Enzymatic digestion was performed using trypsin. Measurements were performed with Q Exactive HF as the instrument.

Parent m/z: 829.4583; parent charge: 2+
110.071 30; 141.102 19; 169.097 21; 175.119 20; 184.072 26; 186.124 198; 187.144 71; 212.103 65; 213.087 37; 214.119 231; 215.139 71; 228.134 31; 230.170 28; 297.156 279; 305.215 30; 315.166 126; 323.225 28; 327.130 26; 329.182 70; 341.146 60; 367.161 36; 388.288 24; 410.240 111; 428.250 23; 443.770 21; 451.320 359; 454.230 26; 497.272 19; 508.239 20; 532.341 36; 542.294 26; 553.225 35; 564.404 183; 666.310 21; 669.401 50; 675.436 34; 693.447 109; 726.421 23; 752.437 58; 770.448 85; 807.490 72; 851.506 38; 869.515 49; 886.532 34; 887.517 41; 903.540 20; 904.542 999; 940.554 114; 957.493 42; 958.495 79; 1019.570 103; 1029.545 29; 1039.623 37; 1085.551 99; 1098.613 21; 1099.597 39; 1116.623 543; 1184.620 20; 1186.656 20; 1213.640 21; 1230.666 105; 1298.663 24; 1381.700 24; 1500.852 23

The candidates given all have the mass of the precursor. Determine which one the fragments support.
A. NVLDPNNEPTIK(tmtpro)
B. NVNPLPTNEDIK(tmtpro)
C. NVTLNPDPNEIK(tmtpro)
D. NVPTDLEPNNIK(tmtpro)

Answer: C (NVTLNPDPNEIK(tmtpro)).

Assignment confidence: 99%
Fragment assignments: y1 451.320, y2 564.404, y3 693.447, y4 807.490, y5 904.542, y6 1019.570, y7 1116.623, y8 1230.666, b2 214.119, b3 315.166, b4 428.250, b5 542.294, y3-H2O 675.436, y5-H2O 886.532, y5-NH3 887.517, y7-H2O 1098.613, y7-NH3 1099.597, y8-NH3 1213.640, b3-H2O 297.156, b4-H2O 410.240, a2 186.124, int. TL-CO 187.144, int. NP 212.103, int. PD 213.087, int. TL 215.139, int. LN 228.134, int. NPD 327.130, int. TLN 329.182, int. PNE 341.146, int. PNEI 454.230, int. PDPNE 553.225, int. PDPNEI 666.310, whole tag 305.215